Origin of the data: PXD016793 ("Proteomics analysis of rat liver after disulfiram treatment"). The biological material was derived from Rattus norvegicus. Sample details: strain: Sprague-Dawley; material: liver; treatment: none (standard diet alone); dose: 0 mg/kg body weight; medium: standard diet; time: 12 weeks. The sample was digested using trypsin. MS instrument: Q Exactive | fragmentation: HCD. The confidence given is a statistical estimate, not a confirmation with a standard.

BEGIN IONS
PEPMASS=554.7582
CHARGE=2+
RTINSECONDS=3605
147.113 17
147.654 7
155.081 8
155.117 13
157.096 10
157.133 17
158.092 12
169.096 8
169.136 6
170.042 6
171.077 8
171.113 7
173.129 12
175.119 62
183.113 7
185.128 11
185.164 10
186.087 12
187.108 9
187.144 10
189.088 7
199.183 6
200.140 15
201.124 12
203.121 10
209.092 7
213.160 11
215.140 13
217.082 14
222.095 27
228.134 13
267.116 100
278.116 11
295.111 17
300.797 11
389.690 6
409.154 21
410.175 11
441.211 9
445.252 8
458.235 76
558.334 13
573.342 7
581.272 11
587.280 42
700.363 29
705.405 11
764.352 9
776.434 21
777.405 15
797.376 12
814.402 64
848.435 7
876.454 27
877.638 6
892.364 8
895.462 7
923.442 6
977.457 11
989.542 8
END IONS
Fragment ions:
y1 +R 175.119
y4 +PAD 458.235
y5 +E 587.280
y6 +I 700.363
y7 +N 814.402
b2 +MY 295.111
b3 +N 409.154
y1-NH3 158.092
y4-NH3 441.211
y7-NH3 797.376
a2 267.116
int(PA) 169.096
int(NI-CO) 200.140
int(NI) 228.134
int(YN) 278.116
Sequence: MYNIEPADR
Confidence in the match: 0.99
Runners-up: n/a
PTMs: none; Calculated mass: 1107.5019 Da; Error: -0.0 ppm; Share of listed intensity explained: 51%; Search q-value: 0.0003; Protein: Ubiquitin-like modifier activating enzyme 6 (Uba6, A0ABK0LTY5); Position in protein: 1136-1144; Measured neutral mass: 1107.502 Da; Order taken from the database: M1-Y2, P6-D8